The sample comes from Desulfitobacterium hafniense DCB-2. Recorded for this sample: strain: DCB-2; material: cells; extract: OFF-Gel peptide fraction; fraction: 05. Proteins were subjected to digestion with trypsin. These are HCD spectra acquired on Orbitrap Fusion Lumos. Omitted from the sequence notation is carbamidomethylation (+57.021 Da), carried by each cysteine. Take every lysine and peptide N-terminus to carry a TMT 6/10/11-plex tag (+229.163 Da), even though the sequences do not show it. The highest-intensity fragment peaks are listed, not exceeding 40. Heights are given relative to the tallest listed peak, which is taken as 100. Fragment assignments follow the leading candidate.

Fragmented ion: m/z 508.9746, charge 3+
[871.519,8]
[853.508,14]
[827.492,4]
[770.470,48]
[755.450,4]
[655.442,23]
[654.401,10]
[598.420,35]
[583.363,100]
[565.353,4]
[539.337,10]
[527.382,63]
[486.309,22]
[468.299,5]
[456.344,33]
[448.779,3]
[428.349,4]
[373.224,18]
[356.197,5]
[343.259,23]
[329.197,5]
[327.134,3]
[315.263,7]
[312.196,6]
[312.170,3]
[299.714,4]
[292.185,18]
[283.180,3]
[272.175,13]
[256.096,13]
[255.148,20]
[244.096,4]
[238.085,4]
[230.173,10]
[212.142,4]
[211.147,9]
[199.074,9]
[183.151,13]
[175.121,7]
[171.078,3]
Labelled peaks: 175.12: y1, 272.18: y2, 373.22: y3, 486.31: y4, 583.36: y5, 292.19: y5++, 654.40: y6, 755.45: y7, 343.26: b1, 456.34: b2, 527.38: b3, 598.42: b4, 655.44: b5, 770.47: b6, 871.52: b7, 255.15: y2-NH3, 356.20: y3-NH3, 468.30: y4-H2O, 565.35: y5-H2O, 283.18: y5-H2O++, 853.51: b7-H2O, 315.26: a1, 428.35: a2, 183.15: internal PL-CO, 211.15: internal PL, 244.10: internal AGD, 312.20: internal PLT, 230.17: tag ion
Putative IDs:
#1 LIAAGDTAPLTPR, 99%
PTMs: only the fixed ones | Formula: C65[13C]4H118N17[15N]O20 | Theoretical neutral mass: 1523.8874 Da | Bond coverage: 12 of 12 | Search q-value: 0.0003 | Protein: Hydrogen:quinone oxidoreductase (Dhaf_2742, B8FWF6) | Protein positions: 141-153 | Species: Desulfitobacterium hafniense | Observed mass: 1523.902 Da